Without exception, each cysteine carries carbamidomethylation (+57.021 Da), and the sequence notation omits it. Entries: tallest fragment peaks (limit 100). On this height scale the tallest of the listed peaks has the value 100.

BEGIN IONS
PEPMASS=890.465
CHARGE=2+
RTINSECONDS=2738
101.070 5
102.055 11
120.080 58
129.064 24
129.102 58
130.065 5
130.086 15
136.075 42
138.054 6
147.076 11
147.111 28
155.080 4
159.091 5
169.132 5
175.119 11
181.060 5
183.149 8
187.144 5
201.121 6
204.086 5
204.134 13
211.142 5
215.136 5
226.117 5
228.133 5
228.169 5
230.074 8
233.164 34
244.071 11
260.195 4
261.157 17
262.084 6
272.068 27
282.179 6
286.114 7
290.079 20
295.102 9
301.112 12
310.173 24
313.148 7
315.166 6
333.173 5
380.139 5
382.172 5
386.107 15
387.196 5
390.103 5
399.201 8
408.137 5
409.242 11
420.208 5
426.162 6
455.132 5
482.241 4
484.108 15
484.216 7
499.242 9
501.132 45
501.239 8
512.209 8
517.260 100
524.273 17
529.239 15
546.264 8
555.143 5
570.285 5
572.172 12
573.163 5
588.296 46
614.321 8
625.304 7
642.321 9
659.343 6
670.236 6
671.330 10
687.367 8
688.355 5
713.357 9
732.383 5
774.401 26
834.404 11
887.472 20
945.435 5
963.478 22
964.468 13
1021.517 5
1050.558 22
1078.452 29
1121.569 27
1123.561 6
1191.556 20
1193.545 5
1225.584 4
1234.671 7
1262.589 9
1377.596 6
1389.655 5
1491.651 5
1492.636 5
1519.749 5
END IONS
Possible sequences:
#1 FLGNNLAYLSVAPSEGK 99%
Molecular formula: C81H126N20O25
Calculated mass: 1778.9203 Da
Bond coverage: 13 of 16
Precursor neutral mass: 1778.915 Da
Order not shown by the fragments: F1-L2, G3-N5
Fragment assignments:
E immonium: 102.055
F immonium: 120.080
y1-18: 129.102
y1-17: 130.086
Y immonium: 136.075
y1: 147.111
int. LS: 201.121
y2: 204.134
int. NL: 228.133
a2: 233.164
b2: 261.157
int. GNN: 286.114
y3-18: 315.166
y3: 333.173
y4: 420.208
y5-18: 499.242
y5: 517.260
b5-17: 529.239
b5: 546.264
y6-18: 570.285
y6: 588.296
b6-17: 642.321
b6: 659.343
y7: 687.367
b7-17: 713.357
y8: 774.401
y9: 887.472
y10: 1050.558
y11: 1121.569
y12: 1234.671
y15: 1519.749
Probably mixed in: ECNDALDEYFDVYK, 2+, precursor 890.87. Ions: b2 290.079, y2 310.173, y3 409.242, y6 834.404, y9 1191.556, y10 1262.589, y12 1491.651

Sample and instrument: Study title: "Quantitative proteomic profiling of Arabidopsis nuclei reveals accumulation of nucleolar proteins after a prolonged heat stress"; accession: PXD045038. The sample material stems from Arabidopsis thaliana. The study asks how heat stress changes the nuclear proteome of Arabidopsis seedlings. Nuclei were isolated from 15-day-old Col-0 seedlings at 22 °C, after 37 °C for 4 h or 24 h, and after 24 h recovery at 22 °C, with three biological replicates each, and analysed by label-free quantification. The sample: strain: Col-0; material: seedling nuclei; time: 15-day-old seedlings; medium: MS medium with 1% sucrose; extract: nuclear protein extract. Proteins were subjected to digestion with trypsin. Measured on Q Exactive Plus.